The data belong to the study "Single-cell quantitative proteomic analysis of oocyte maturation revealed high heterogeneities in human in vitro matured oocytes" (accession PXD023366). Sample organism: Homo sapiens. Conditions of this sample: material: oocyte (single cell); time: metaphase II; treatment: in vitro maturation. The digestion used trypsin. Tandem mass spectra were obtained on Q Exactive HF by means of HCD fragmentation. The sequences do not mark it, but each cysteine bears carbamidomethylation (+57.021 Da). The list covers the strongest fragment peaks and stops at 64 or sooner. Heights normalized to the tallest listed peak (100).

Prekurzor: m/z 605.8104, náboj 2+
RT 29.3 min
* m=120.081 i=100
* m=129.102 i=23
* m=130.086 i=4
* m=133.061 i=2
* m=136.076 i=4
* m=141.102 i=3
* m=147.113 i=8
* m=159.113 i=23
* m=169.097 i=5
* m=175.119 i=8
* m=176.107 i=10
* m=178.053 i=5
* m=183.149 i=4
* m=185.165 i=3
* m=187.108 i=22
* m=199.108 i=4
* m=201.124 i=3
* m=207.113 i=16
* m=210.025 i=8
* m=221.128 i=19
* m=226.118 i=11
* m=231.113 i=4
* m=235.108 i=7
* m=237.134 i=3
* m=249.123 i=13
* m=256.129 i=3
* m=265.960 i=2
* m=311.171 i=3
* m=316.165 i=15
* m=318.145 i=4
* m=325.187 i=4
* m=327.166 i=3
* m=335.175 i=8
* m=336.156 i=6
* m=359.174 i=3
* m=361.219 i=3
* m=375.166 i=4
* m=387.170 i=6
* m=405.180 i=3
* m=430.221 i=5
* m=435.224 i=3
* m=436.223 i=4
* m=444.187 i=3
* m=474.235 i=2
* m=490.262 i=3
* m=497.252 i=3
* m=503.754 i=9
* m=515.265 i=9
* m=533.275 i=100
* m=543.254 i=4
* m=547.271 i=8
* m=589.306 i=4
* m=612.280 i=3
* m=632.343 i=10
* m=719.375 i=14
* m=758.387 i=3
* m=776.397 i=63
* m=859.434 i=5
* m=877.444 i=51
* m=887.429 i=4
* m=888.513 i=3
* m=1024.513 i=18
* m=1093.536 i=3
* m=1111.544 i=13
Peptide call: VSFTGSVPTGMK (prob. 99%)
PTMs: none
Elemental formula: C53H87N13O17S
Bonds covered: 10 of 11
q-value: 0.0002
Source protein: 4-trimethylaminobutyraldehyde dehydrogenase (ALDH9A1, P49189)
Species: Homo sapiens
Measured neutral mass: 1209.606 Da
Assigned peaks:
| m/z | ion |
|---|---|
| 147.11 | y1 |
| 335.18 | y3 |
| 436.22 | y4 |
| 533.28 | y5 |
| 632.34 | y6 |
| 719.38 | y7 |
| 776.40 | y8 |
| 877.44 | y9 |
| 1024.51 | y10 |
| 1111.54 | y11 |
| 187.11 | b2 |
| 435.22 | b4 |
| 129.10 | y1-H2O |
| 130.09 | y1-NH3 |
| 318.15 | y3-NH3 |
| 515.27 | y5-H2O |
| 758.39 | y8-H2O |
| 859.43 | y9-H2O |
| 430.22 | y9-H2O²⁺ |
| 503.75 | y10-H2O²⁺ |
| 1093.54 | y11-H2O |
| 547.27 | y11-H2O²⁺ |
| 169.10 | b2-H2O |
| 316.17 | b3-H2O |
| 474.24 | b5-H2O |
| 159.11 | a2 |
| 199.11 | internal PT |
| 207.11 | internal SF-CO |
| 221.13 | internal FT-CO |
| 231.11 | internal FT-H2O |
| 235.11 | internal SF |
| 249.12 | internal FT |
| 256.13 | internal PTG |
| 336.16 | internal SFT |
| 387.17 | internal PTGM |
| 120.08 | immonium F |